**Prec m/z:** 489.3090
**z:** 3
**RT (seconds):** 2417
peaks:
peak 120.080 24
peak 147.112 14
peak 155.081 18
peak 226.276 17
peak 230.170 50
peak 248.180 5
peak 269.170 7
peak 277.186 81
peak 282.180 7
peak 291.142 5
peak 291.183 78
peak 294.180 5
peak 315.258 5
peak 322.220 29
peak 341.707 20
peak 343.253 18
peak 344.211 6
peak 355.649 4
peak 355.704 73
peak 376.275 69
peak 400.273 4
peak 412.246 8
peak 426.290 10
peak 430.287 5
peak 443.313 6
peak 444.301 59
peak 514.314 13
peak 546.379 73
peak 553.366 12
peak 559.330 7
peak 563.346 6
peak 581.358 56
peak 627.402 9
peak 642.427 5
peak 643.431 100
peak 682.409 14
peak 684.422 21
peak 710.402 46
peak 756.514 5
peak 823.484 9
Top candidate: [TMT6plex]-LTHELPGIK[TMT6plex] 99%
Mods: a TMT 6/10/11-plex tag on the N-terminus and a TMT 6/10/11-plex tag on K9 | Formula: C62[13C]8H118N14[15N]2O17 | Monoisotopic mass: 1464.9070 Da | Mass error: -1.2 ppm | Bonds covered: 7 of 8 | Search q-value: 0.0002 | Protein match: Deoxynucleotidyltransferase terminal-interacting protein 1 (DNTTIP1, Q9H147) | Location: 139-147 | Species: Homo sapiens | Neutral mass: 1464.905 Da
Peaks accounted for: 155.081 [int. PG], 230.170 [tag ion], 282.180 [b3-H2O++], 291.183 [b3++], 315.258 [a1+], 322.220 [y4++], 343.253 [b1+], 355.704 [b4++], 376.275 [y1+], 412.246 [b5++], 426.290 [b2-H2O+], 444.301 [b2+], 546.379 [y3+], 553.366 [a3+], 563.346 [b3-H2O+], 581.358 [b3+], 643.431 [y4+], 682.409 [a4+], 710.402 [b4+], 756.514 [y5+], 823.484 [b5+]

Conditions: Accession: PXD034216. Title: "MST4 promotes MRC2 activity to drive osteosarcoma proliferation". Source species: Homo sapiens. Sample conditions: strain: SaOS-2; material: osteosarcoma cells; tmt mix: MST4 overexpression and empty vector control, three replicates each. Digest: trypsin. These are HCD spectra acquired on Orbitrap Fusion.